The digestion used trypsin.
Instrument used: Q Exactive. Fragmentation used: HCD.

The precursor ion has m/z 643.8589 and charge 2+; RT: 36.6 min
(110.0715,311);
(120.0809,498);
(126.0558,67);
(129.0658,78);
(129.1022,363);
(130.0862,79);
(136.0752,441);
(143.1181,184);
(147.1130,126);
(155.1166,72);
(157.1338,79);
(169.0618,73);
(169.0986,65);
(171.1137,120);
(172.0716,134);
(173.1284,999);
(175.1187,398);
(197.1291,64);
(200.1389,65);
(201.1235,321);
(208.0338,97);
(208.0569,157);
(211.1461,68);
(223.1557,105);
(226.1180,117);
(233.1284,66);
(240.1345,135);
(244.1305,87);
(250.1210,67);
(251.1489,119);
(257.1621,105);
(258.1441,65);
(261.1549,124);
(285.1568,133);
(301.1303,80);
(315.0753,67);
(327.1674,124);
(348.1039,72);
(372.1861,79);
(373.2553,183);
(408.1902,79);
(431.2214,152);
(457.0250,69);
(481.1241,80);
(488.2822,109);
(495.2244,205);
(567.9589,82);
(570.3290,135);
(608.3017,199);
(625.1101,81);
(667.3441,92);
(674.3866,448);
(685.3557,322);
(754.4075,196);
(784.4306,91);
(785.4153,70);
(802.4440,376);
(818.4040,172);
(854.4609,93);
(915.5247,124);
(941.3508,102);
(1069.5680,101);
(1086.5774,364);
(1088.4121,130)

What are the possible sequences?
SIGNLQSVDVVR (99%)

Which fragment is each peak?
173.1284: a2; 175.1187: y1; 201.1235: b2; 240.1345: b3-H2O; 257.1621: y2-NH3; 258.1441: b3; 285.1568: int. IGN; 372.1861: b4; 373.2553: y3; 488.2822: y4; 570.3290: y5-NH3; 674.3866: y6; 784.4306: y7-H2O; 785.4153: y7-NH3; 802.4440: y7; 915.5247: y8; 1069.5680: y10-NH3; 1086.5774: y10

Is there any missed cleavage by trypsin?
There are none.

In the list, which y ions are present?
y1, y3, y4, y6, y7, y8 and y10.

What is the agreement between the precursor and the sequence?
theoretical_mz=643.8568; error=+3.3 ppm.